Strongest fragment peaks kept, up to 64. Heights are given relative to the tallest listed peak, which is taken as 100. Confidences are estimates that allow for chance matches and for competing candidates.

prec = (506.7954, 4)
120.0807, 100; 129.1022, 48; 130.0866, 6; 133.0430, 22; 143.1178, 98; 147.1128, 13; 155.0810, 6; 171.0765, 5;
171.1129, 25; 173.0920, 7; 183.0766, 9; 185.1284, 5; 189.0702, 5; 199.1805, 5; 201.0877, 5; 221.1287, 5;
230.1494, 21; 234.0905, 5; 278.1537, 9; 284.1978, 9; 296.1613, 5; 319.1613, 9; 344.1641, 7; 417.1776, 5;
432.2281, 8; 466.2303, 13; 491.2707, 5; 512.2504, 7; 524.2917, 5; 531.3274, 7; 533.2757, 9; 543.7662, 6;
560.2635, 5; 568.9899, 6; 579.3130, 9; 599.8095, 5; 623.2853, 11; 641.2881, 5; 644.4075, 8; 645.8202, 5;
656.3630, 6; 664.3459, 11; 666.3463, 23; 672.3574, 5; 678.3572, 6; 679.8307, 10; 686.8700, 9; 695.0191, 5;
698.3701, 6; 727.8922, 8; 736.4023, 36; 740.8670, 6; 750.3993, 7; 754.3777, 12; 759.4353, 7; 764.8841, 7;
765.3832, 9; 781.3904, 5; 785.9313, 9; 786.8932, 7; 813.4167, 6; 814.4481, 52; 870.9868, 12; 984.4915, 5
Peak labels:
147.1128,y1 +K
531.3274,y4 +IDR
644.4075,y5 +I
759.4353,y6 +D
686.8700,y11^2
736.4023,y12^2 +V
491.2707,y12^3
785.9313,y13^2 +V
524.2917,y13^3
814.4481,y14^2 +G
870.9868,y15^2 +I
171.1129,b2 +LG
284.1978,b3 +I
129.1022,y1-H2O
130.0866,y1-NH3
678.3572,y11-NH3^2
727.8922,y12-NH3^2
143.1178,a2
First choice: LGIIGVVNRSQQDIIDRK, 0.99
Elemental formula: C87H154N28O27
Mass error: -0.7 ppm
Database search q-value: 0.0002
Protein's organism: Trichoplusia ni
Precursor neutral mass: 2023.152 Da
Order not shown by the fragments: L1-G2, N8-Q12, I15-R17

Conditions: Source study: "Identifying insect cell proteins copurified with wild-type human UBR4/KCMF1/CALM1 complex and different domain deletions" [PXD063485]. The sample comes from Trichoplusia ni. Conditions of this sample: strain: High Five cells; material: purified recombinant human UBR4/KCMF1/CALM1 complex with copurified insect proteins; extract: HisTrap affinity and size-exclusion purification. enzyme=trypsin. The spectra come from Orbitrap Exploris 480, and fragmentation was by HCD.